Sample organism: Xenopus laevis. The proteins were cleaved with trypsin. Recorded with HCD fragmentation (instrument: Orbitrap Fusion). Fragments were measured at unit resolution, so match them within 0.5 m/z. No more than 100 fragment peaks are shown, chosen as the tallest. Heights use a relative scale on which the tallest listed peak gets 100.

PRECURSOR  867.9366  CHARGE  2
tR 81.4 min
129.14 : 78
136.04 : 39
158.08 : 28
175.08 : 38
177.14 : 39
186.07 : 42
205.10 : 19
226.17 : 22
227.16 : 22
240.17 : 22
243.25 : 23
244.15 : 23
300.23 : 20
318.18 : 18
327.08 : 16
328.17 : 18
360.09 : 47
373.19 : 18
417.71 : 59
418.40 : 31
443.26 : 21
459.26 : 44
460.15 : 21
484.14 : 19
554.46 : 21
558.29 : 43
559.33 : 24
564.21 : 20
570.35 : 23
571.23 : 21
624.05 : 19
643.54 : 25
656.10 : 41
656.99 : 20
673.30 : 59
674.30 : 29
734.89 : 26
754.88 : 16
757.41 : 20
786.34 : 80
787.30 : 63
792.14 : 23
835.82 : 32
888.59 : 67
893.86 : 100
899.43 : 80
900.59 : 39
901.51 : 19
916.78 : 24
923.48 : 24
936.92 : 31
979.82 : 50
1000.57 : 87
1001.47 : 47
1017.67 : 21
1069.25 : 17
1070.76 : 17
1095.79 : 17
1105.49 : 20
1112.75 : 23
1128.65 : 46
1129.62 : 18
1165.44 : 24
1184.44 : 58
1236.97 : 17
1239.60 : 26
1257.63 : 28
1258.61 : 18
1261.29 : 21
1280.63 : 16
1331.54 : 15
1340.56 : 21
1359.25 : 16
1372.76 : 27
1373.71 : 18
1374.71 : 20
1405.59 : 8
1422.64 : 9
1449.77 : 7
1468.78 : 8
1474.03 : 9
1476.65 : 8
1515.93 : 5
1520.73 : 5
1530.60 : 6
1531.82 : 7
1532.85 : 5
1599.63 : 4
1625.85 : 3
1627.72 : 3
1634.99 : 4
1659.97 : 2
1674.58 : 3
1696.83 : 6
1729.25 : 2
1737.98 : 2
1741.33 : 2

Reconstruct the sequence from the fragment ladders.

A neutral mass of 1733.859 Da follows from the precursor at m/z 867.9366 with charge 2+.

Start at 19.018 (water plus a proton) and follow the y series from the C-terminus:
y1 175.08: +156.06 = R
y3 360.09: +185.01 = a mass that would fit A + N, or G + K/Q
y4 459.26: +99.17 = V
y5 558.29: +99.03 = V
y6 673.30: +115.01 = D
y7 786.34: +113.04 = L/I
y8 899.43: +113.09 = L/I
y9 1000.57: +101.14 = T
y10 1128.65: +128.08 = K/Q
y11 1257.63: +128.98 = E
y12 1372.76: +115.13 = D
y14 1530.60: +157.84 = a mass that would fit A + S, or G + T
Last y ion to MH+: 204.27 = a mass that would fit C + T, or F + G, or G + M(+15.99)

Result: <gap 204.27><gap 157.84>DE(K/Q)TLLDVV<gap 185.01>R, incomplete where a mass is shown. Leu and Ile weigh the same, so both are written L.

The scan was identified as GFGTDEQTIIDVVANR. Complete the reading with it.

Gap 204.27 -> GF (204.090)
Gap 157.84 -> GT (158.069)
Gap 185.01 -> AN (185.080)
Peptide mass: 1733.858 Da (calculated).

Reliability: 0.99
Peak assignments: 158.08 y1-17, 175.08 y1, 177.14 a2, 205.10 b2, 360.09 y3, 459.26 y4, 558.29 y5, 673.30 y6, 674.30 y6 M+1, 786.34 y7, 899.43 y8, 900.59 y8 M+1, 1000.57 y9, 1001.47 y9 M+1, 1128.65 y10, 1129.62 y10 M+1, 1239.60 y11-18, 1257.63 y11, 1258.61 y11 M+1, 1372.76 y12, 1373.71 y12 M+1, 1530.60 y14, 1659.97 y15-18